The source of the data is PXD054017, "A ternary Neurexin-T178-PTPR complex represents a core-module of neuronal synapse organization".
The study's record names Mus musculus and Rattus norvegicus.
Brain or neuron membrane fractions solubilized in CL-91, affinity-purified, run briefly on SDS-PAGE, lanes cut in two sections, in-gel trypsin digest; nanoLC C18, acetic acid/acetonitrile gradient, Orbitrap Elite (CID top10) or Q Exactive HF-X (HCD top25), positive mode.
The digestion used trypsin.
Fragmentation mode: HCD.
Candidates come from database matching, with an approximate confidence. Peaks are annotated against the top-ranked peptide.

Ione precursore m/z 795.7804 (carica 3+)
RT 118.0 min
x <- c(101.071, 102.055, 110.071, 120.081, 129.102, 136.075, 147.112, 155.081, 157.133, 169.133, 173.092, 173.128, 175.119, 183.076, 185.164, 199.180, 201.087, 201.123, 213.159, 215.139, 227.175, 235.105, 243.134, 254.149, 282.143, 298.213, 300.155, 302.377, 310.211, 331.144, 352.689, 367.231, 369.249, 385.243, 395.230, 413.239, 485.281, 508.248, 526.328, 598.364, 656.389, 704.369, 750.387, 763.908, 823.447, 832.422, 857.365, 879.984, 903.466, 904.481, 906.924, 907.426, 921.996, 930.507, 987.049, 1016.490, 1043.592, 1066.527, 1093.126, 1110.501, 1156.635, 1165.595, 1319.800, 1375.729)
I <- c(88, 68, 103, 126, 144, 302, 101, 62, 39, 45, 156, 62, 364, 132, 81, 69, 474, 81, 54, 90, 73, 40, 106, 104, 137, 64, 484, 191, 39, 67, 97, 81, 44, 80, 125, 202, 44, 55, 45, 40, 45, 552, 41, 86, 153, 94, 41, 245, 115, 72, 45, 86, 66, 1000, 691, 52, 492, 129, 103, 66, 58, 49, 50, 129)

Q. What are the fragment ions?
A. y16²⁺ 930.51, y17²⁺ 987.05, y6 704.37, y18²⁺ 1043.59, b3 300.16, b2 201.09, y1 175.12, immonium Y 136.08, y15²⁺ 879.98, b4 413.24, a2 173.09, y14²⁺ 823.45, b3-H2O 282.14, b2-H2O 183.08, y12 1375.73, y9 1066.53, immonium F 120.08, b4-H2O 395.23, y8 903.47, y19²⁺ 1093.13, y6²⁺ 352.69, y7 832.42, int. IT 215.14, immonium Q 101.07, int. VL-CO 185.16, a4 385.24, int. LI 227.18, y8 iso1 904.48, int. LI-CO 199.18, a1 102.06, y16-NH3²⁺ 922.00, y4 508.25, int. VL 213.16, b12 1319.80, y10 1165.60, int. TLNR 485.28, int. YA 235.11, int. PIV 310.21

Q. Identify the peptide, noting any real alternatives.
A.
1. EAVLITLNRPIVYAQPVAFDR (confidence 99%)

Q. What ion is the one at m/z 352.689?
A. The peak at m/z 352.689 belongs to y6²⁺, i.e. the last 6 residues (PVAFDR), charge 2+.

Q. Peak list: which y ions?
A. y1, y4, y6, y7, y8, y9, y10, y12, y14, y15, y16, y17, y18 and y19.

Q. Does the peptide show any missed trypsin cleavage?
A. Missed cleavages: none.